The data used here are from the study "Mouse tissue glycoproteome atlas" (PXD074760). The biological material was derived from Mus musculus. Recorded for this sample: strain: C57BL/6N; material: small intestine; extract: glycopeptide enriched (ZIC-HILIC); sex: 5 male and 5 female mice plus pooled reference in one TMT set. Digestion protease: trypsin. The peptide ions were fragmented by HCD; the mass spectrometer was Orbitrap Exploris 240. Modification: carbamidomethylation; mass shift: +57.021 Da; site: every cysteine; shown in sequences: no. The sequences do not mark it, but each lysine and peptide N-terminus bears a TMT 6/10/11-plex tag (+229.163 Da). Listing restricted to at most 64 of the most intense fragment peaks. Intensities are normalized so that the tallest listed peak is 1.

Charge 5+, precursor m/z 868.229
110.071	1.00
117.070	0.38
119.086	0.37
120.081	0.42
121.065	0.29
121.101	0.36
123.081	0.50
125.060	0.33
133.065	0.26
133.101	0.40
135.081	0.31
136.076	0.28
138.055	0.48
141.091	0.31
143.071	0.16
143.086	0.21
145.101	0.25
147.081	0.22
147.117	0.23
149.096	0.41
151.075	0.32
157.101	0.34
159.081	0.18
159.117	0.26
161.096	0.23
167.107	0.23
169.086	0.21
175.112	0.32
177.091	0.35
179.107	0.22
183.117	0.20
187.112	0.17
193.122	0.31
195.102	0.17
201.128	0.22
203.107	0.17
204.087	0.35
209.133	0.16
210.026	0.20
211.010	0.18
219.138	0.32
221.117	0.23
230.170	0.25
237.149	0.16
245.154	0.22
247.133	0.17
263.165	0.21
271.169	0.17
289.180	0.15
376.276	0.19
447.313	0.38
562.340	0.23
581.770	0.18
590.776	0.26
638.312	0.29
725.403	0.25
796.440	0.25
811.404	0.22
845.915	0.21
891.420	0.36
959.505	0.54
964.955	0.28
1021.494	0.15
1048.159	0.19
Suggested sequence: IHEVSTSSHIDADCFICVFLSHGEGNHVYAYDAK (highly likely)
Modified residues: only the fixed ones
Molecular formula: C186[13C]8H288N48[15N]2O59S2
Theoretical neutral mass: 4336.0723 Da
Bond coverage: 11 of 33
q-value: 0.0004
Protein: Caspase-6 (Casp6, O08738)
Protein positions: 83-116
Protein's organism: Mus musculus
Precursor neutral mass: 4336.109 Da
Residues whose order the peaks leave open: I1-D13, C17-N26, H27-V28
Interpreted peaks: y1 at 376.276 | y2 at 447.313 | y3 at 562.340 | y4 at 725.403 | y5 at 796.440 | y6 at 959.505 | b13++ at 811.404 | b14++ at 891.420 | b15++ at 964.955 | b16++ at 1021.494 | b26+++ at 1048.159 | immonium H at 110.071 | immonium F at 120.081 | immonium Y at 136.076 | cleaved tag at 230.170